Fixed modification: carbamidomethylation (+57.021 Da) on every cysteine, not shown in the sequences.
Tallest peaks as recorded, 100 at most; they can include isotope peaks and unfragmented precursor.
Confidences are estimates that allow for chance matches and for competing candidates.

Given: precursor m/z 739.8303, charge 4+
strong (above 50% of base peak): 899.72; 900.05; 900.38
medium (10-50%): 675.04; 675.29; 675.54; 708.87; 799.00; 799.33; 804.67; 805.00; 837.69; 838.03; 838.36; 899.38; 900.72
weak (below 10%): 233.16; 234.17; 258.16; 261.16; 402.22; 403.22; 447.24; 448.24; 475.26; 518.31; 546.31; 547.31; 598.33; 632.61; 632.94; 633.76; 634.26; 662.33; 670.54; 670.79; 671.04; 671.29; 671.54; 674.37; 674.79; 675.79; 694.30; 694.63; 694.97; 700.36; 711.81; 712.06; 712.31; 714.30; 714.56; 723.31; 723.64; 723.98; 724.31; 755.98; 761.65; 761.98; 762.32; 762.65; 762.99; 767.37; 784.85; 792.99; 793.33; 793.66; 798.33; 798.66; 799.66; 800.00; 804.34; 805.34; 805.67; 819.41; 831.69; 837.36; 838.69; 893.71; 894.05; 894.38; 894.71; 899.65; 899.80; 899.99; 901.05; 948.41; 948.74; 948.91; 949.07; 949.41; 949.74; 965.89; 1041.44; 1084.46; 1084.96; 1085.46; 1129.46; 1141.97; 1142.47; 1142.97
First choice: LFWVQDSGEGSHAYIHSCDYEGGSVR
How sure: strong
PTMs: only the fixed ones
Calculated monoisotopic mass: 2955.2882 Da
Precursor error: +1.3 ppm
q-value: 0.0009
Assignments:
675.29  y18^3
899.38  y24^3
837.36  y23^3
447.24  b3
804.34  y22^3
723.64  y20^3 13C
723.98  y20^3 13C2
233.16  a2
674.79  y24^4
546.31  b4
761.65  y21^3
949.07  y25^3 13C2
948.74  y25^3 13C
723.31  y20^3
448.24  b3 13C
949.41  y25^3 13C3
724.31  y20^3 13C3
694.63  y19^3 13C
518.31  a4
694.97  y19^3 13C2
547.31  b4 13C
475.26  y5
1142.47  y21^2 13C
674.37  b5
948.41  y25^3
1084.96  y20^2 13C
261.16  b2
767.37  y7
634.26  y11^2 13C
1085.46  y20^2 13C2
694.30  y19^3
1142.97  y21^2 13C2
1141.97  y21^2
1129.46  y10
633.76  y11^2
1084.46  y20^2
234.17  a2 13C

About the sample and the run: The sample was prepared from Mus musculus. The sample: genotype: humanized sickle cell disease (Townes); material: urinary exosomes. Enzyme used for proteolysis: trypsin. Tandem mass spectra were obtained on LTQ Orbitrap by means of CID fragmentation.